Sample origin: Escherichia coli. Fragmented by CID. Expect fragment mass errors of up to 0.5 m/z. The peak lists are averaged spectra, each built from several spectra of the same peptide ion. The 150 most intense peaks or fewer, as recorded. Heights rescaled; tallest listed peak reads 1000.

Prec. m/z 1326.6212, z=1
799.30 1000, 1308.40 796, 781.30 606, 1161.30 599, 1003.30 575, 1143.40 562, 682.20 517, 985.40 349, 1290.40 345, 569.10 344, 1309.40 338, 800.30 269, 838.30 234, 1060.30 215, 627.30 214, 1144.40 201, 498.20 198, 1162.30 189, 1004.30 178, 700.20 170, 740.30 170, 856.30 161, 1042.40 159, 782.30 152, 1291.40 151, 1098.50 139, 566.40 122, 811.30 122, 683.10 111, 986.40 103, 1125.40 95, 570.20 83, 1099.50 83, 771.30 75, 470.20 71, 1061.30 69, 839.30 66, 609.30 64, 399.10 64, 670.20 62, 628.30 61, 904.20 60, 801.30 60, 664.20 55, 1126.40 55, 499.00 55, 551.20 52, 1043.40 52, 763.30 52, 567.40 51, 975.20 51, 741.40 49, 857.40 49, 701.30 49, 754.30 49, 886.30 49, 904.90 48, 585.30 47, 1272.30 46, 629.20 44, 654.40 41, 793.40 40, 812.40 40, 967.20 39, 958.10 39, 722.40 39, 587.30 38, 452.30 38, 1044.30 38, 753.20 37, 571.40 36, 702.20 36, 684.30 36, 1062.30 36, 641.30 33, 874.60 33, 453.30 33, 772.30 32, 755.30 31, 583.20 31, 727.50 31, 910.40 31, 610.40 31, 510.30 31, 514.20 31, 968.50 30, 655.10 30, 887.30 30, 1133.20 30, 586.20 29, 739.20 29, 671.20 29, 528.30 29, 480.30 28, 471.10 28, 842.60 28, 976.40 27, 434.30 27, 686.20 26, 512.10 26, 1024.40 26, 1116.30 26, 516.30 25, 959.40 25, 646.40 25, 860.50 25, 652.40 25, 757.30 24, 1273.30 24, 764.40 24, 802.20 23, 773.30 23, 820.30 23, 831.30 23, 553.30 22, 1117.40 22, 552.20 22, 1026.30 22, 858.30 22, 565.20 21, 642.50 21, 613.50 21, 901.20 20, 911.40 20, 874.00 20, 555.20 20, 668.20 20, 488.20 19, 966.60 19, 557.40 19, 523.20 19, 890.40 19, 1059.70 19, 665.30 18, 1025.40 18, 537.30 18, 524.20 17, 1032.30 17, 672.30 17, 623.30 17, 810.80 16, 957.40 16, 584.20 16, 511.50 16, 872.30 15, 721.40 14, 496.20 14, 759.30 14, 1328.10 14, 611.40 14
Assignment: EGDDVALVGFGTF
Probability correct: 99%
Mods: none
Molecular formula: C60H87N13O21
Intensity explained: 64%
Backbone bonds with an ion: 8 of 12
Taxon: Escherichia coli
Interpreted peaks: b6-H2O 569.10, b6-H2O isotope 570.20, y6 627.30, y6 isotope 628.30, b7-H2O 682.20, b7-H2O isotope 683.10, b7 700.20, b7 isotope 701.30, y7 740.30, y7 isotope 741.40, b8-H2O 781.30, b8-H2O isotope 782.30, b8 799.30, b8 isotope 800.30, y8 811.30, y8 isotope 812.40, b9-H2O 838.30, b9-H2O isotope 839.30, b9 856.30, b9 isotope 857.40, b10-H2O 985.40, b10-H2O isotope 986.40, b10 1003.30, b10 isotope 1004.30, b11-H2O 1042.40, b11-H2O isotope 1043.40, b11 1060.30, b11 isotope 1061.30, b12-H2O 1143.40, b12-H2O isotope 1144.40, b12 1161.30, b12 isotope 1162.30, precursor-H2O 1308.40